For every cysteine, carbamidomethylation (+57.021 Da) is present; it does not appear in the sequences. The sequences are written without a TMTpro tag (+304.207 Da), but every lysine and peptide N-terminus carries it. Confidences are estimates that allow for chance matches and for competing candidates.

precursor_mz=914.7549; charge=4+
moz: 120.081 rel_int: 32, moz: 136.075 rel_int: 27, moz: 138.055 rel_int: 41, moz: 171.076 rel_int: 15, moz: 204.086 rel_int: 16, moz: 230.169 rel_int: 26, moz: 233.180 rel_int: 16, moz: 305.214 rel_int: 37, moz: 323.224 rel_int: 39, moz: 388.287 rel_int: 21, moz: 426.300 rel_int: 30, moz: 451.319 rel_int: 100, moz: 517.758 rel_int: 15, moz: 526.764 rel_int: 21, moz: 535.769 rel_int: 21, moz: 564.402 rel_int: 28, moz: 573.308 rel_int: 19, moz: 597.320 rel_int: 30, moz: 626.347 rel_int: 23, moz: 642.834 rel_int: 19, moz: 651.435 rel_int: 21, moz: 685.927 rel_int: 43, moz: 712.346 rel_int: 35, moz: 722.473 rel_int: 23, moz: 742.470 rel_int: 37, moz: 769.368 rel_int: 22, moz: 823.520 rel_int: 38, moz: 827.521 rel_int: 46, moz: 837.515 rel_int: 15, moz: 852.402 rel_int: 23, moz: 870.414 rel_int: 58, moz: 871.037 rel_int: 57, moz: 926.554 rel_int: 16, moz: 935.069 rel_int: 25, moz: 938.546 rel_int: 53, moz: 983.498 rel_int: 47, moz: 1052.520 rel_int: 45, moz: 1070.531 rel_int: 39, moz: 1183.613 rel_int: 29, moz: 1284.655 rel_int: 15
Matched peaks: 136.075 [imm Y] | 305.214 [cleaved tag] | 451.319 [y1] | 564.402 [y2] | 597.320 [b2] | 651.435 [y3] | 685.927 [y7^2+] | 712.346 [b3] | 722.473 [y4] | 742.470 [y8^2+] | 769.368 [b4] | 823.520 [y5] | 827.521 [y10^2+] | 852.402 [b5-H2O] | 870.414 [b5] | 871.037 [y11^2+] | 926.554 [y12-NH3^2+] | 935.069 [y12^2+] | 938.546 [y6] | 983.498 [b6] | 1052.520 [b7-H2O] | 1070.531 [b7] | 1183.613 [b8] | 1284.655 [b9]
Interpretation: YEDGTLSLTSTSDLQSGIIKN[Deamidated]TASLK - very high, 99%
Calculated mass: 3655.0025 Da
Bonds covered: 19 of 25
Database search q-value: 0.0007
Protein match: Apolipoprotein B-100 (APOB, P04114)
Observed mass: 3654.990 Da
Residues the ladder does not order: Y1-E2, S10-L14, G17-I18

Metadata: The sample was sourced from Homo sapiens. Proteins were digested with trypsin. Measured on Orbitrap Exploris 480 (HCD).